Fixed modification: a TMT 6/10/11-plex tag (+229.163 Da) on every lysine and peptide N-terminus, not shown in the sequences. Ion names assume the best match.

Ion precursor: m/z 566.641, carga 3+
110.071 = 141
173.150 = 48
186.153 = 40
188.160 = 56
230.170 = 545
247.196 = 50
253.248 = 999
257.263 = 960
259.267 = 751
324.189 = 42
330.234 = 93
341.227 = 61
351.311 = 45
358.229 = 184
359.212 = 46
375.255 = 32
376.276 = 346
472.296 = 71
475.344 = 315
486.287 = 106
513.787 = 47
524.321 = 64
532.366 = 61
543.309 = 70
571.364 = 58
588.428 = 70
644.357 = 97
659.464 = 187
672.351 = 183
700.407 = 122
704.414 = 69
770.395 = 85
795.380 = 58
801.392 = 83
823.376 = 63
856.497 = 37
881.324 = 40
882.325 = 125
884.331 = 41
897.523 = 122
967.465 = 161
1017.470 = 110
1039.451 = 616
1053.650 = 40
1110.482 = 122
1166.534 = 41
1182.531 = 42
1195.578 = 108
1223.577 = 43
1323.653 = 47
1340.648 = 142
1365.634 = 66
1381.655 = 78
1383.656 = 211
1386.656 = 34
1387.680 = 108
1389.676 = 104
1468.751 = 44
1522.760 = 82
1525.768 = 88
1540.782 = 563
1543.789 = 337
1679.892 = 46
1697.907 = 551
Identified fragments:
  376.276 y1 +K
  475.344 y2 +V
  588.428 y3 +I
  659.464 y4 +A
  330.234 y4++
  897.523 y6 +TD[Cation:Na]
  513.787 y7++ +E
  358.229 b1 +Q
  486.287 b2 +Q
  543.309 b3 +G
  672.351 b4 +E
  801.392 b5 +E
  1039.451 b7 +TD[Cation:Na]
  1110.482 b8 +A
  1223.577 b9 +I
  1323.653 y10-NH3
  644.357 a4
  1195.578 a9
  1697.907 p
  230.170 whole tag
Candidate sequences:
#1 QQGEETDAIVK plus a sodium ion in place of a proton (+21.982 Da), site not determined [strong, 90%]
Neutral mass: 1696.901 Da

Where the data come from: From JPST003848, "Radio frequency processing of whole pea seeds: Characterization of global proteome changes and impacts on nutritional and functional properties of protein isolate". Taxonomy: Lathyrus oleraceus subsp. oleraceus. Recorded for this sample: material: seed protein isolate. The protease here was trypsin. Instrument of acquisition: Q Exactive.